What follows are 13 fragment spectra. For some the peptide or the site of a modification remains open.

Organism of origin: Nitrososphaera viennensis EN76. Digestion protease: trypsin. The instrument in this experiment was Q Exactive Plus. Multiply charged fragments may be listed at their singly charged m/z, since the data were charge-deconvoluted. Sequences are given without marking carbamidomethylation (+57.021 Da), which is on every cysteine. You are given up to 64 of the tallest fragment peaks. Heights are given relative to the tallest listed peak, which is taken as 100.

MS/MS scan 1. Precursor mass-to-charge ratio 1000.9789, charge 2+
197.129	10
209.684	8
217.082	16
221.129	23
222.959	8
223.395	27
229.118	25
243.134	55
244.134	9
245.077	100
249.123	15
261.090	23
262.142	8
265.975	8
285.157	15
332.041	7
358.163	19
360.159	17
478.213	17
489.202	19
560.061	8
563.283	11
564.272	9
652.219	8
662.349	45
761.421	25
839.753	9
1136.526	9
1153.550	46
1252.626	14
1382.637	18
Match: TFADKVVDNYVEMLDEL (confidence 90%)
Fragment ions: 249.123 b2+ | 563.283 b5+ | 662.349 b6+ | 761.421 b7+ | 1153.550 b10+ | 1252.626 b11+ | 243.134 y2-H2O+ | 358.163 y3-H2O+ | 1136.526 b10-NH3+ | 221.129 a2+ | 217.082 internal DE-CO | 229.118 internal VE | 245.077 internal DE | 261.090 internal EM | 360.159 internal VEM | 489.202 internal EMLD

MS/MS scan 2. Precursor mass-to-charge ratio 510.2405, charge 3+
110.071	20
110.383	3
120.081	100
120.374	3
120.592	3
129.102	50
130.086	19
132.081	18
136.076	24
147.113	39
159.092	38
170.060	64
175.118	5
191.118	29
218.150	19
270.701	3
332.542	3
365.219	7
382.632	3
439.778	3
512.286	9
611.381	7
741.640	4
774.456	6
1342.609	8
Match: WGREEETEFFAK (confidence 90%)
Fragment ions: 147.113 y1+ | 218.150 y2+ | 365.219 y3+ | 512.286 y4+ | 129.102 y1-H2O+ | 130.086 y1-NH3+ | 120.081 imm(F) | 159.092 imm(W)

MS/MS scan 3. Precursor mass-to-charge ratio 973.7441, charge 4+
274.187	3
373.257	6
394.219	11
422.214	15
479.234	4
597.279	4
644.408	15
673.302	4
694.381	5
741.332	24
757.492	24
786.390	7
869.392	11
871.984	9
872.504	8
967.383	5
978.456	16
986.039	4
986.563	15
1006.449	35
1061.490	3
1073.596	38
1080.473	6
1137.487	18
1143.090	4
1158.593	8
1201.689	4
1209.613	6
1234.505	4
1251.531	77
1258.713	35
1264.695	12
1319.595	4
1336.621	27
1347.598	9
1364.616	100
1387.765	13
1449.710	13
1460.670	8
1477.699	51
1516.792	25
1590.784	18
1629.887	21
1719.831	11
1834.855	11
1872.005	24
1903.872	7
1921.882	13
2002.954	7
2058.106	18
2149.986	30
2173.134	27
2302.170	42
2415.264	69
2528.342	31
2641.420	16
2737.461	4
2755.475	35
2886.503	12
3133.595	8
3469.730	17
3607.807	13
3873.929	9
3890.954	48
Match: GNLHGFDQHMNLLLEDSVEILEEGKSNDLGTIVVR (confidence 99%)
Fragment ions: 274.187 y2+ | 373.257 y3+ | 644.408 y6+ | 757.492 y7+ | 986.563 y9+ | 1073.596 y10+ | 1201.689 y11+ | 1258.713 y12+ | 1387.765 y13+ | 694.381 y13++ | 1516.792 y14+ | 1629.887 y15+ | 871.984 y16++ | 1872.005 y17+ | 986.039 y18++ | 2058.106 y19+ | 2173.134 y20+ | 2302.170 y21+ | 2415.264 y22+ | 2528.342 y23+ | 2641.420 y24+ | 2755.475 y25+ | 2886.503 y26+ | 3607.807 y32+ | 422.214 b4+ | 479.234 b5+ | 741.332 b7+ | 869.392 b8+ | 1006.449 b9+ | 1137.487 b10+ | 1251.531 b11+ | 1364.616 b12+ | 1477.699 b13+ | 1590.784 b14+ | 1719.831 b15+ | 1834.855 b16+ | 1921.882 b17+ | 2149.986 b19+ | 2737.461 y25-H2O+ | 3133.595 y28-H2O+ | 1234.505 b11-NH3+ | 1347.598 b12-NH3+ | 1460.670 b13-NH3+ | 1903.872 b17-H2O+ | 2002.954 b18-H2O+ | 394.219 a4+ | 978.456 a9+ | 1336.621 a12+ | 1449.710 a13+

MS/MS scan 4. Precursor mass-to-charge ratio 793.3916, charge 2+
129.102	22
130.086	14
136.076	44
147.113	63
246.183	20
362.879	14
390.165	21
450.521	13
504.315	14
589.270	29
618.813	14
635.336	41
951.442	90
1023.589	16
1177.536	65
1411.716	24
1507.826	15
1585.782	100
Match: WHNREEVPEYVK (confidence 90%)
Fragment ions: 147.113 y1+ | 246.183 y2+ | 635.336 y5+ | 951.442 b7+ | 1177.536 b9+ | 589.270 b9++ | 129.102 y1-H2O+ | 130.086 y1-NH3+ | 1585.782 parent+ | 390.165 internal PEY | 136.076 imm(Y)

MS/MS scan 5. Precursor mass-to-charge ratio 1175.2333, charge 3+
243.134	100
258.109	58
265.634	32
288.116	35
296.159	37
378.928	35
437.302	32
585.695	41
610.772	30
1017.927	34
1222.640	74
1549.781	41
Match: IEMYLQESGFEVAFSKDPTEPASWFFIQAR (confidence 60%)
Fragment ions: 1222.640 y10+ | 1549.781 y13+ | 243.134 b2+

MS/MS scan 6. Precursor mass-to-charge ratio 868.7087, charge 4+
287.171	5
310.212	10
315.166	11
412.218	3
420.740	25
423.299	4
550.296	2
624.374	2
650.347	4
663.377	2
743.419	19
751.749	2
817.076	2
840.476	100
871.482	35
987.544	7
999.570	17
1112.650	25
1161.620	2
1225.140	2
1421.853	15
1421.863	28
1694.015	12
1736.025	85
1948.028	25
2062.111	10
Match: LAIDHLIQELHAEHLVDIYSSSFPPQVMIR (confidence 60%)
Fragment ions: 743.419 y6+ | 840.476 y7+ | 420.740 y7++ | 987.544 y8+ | 1161.620 y10+ | 550.296 b5+ | 663.377 b6+ | 1948.028 b17+

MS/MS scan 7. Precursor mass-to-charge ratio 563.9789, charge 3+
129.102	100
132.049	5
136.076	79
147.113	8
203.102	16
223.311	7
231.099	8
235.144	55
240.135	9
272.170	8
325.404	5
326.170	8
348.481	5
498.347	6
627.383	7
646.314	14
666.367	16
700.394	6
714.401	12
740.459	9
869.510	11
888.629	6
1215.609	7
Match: TEKPEVHEIEIIPR (confidence 99%)
Fragment ions: 272.170 y2+ | 498.347 y4+ | 627.383 y5+ | 740.459 y6+ | 869.510 y7+ | 666.367 y11++ | 231.099 b2+ | 203.102 a2+ | 326.170 internal PEV

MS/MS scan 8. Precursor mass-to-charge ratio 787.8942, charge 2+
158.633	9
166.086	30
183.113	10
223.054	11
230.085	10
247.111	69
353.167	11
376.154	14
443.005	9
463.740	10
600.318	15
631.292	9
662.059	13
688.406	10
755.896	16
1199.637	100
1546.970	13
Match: VM[Oxidation]EPGELDRLGTNK (confidence 60%)
Fragment ions: 688.406 y6+ | 1199.637 y11+ | 600.318 y11++ | 247.111 b2+ | 376.154 b3+ | 183.113 b2-CH4SO+ | 755.896 parent-CH4SO++

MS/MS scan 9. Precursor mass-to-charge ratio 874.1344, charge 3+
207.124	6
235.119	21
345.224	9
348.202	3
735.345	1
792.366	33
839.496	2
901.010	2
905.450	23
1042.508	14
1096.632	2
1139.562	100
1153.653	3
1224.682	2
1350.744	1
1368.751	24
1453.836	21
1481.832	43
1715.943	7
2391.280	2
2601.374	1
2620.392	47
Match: LDLIRVESGLGASGIPHIGSMGDAVR (confidence 90%)
Fragment ions: 345.224 y3+ | 735.345 y7+ | 792.366 y8+ | 905.450 y9+ | 1042.508 y10+ | 1139.562 y11+ | 839.496 b7+ | 1096.632 b10+ | 1153.653 b11+ | 1368.751 b14+ | 1481.832 b15+ | 1715.943 b17+ | 1350.744 b14-H2O+ | 1453.836 a15+ | 2620.392 parent+ | 207.124 internal PH-CO | 235.119 internal PH | 348.202 internal IPH

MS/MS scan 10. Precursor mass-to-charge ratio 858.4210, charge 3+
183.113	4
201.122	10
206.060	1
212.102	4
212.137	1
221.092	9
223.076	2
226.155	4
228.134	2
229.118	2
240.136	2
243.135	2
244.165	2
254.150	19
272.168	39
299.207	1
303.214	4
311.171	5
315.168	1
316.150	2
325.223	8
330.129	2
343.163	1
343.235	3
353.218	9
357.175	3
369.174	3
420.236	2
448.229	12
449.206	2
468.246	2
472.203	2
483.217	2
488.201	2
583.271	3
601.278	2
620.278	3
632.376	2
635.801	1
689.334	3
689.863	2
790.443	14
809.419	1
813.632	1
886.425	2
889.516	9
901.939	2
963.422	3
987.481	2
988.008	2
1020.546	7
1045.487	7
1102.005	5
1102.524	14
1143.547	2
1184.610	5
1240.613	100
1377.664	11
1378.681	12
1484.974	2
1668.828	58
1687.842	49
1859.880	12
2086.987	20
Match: LGTVDDLGDPNVHPVWFFYEPR (confidence 90%)
Fragment ions: 272.168 y2+ | 1143.547 y8+ | 1240.613 y9+ | 1377.664 y10+ | 689.334 y10++ | 1687.842 y13+ | 901.939 y14++ | 1859.880 y15+ | 1102.005 y18++ | 601.278 b6+ | 886.425 b9+ | 254.150 b3-H2O+ | 353.218 b4-H2O+ | 468.246 b5-H2O+ | 583.271 b6-H2O+ | 244.165 a3+ | 183.113 internal TV-H2O | 201.122 internal TV | 212.102 internal PN | 229.118 internal DL | 311.171 internal PNV | 316.150 internal TVD | 330.129 internal VDD | 448.229 internal PNVH

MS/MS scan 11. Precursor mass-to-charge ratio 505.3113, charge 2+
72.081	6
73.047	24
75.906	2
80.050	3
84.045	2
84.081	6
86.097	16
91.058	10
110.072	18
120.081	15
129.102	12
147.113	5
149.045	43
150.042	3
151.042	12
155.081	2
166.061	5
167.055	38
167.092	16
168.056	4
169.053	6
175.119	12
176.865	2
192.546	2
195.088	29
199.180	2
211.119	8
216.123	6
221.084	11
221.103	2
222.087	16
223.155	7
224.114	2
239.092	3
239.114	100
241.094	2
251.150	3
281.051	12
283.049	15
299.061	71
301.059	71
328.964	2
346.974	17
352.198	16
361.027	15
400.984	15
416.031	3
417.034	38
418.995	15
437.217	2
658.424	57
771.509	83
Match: THIGLSLLR (confidence 90%)
Fragment ions: 175.119 y1+ | 658.424 y6+ | 771.509 y7+ | 239.114 b2+ | 352.198 b3+ | 221.103 b2-H2O+ | 211.119 a2+ | 86.097 imm(L/I) | 110.072 imm(H)

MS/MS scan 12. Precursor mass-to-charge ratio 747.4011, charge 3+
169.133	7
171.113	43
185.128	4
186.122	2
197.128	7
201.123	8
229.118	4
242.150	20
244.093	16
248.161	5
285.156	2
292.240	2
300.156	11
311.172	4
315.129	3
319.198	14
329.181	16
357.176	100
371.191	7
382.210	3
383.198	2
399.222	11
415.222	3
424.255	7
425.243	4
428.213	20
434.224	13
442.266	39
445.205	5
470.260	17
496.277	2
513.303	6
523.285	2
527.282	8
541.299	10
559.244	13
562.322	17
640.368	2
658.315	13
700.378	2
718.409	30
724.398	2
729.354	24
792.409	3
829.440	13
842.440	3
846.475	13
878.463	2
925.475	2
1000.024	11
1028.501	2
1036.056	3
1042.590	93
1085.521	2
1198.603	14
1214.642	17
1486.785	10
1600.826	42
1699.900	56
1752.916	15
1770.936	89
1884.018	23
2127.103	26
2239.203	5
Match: LGADIAVNSGKGDPVQGVKDATK (confidence 99%)
Fragment ions: 248.161 y2+ | 319.198 y3+ | 434.224 y4+ | 562.322 y5+ | 718.409 y7+ | 846.475 y8+ | 1042.590 y10+ | 1214.642 y12+ | 700.378 y14++ | 1486.785 y15+ | 1600.826 y16+ | 1699.900 y17+ | 1770.936 y18+ | 1884.018 y19+ | 1000.024 y20++ | 2127.103 y22+ | 171.113 b2+ | 242.150 b3+ | 357.176 b4+ | 470.260 b5+ | 541.299 b6+ | 640.368 b7+ | 1198.603 b13+ | 829.440 y8-NH3+ | 415.222 y8-NH3++ | 792.409 y16-NH3++ | 1752.916 y18-H2O+ | 523.285 b6-H2O+ | 329.181 a4+ | 442.266 a5+ | 513.303 a6+ | 169.133 internal PV-CO | 185.128 internal IA | 186.122 internal GK | 197.128 internal PV | 201.123 internal DI-CO | 229.118 internal DI | 244.093 internal GAD | 285.156 internal AVN | 300.156 internal ADI | 371.191 internal ADIA | 382.210 internal PVQG | 399.222 internal DIAV

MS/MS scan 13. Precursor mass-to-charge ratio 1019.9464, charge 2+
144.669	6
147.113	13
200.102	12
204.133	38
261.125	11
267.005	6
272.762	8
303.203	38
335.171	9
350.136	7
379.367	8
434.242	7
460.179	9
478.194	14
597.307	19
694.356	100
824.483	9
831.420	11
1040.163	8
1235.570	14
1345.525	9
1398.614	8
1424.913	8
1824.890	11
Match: AGAYDYYCMLHPYMVGK (confidence 99%)
Fragment ions: 147.113 y1+ | 204.133 y2+ | 303.203 y3+ | 434.242 y4+ | 597.307 y5+ | 694.356 y6+ | 831.420 y7+ | 1235.570 y10+ | 1398.614 y11+ | 200.102 b3+ | 478.194 b5+ | 1345.525 b11+ | 460.179 b5-H2O+ | 261.125 internal PY | 350.136 internal AYD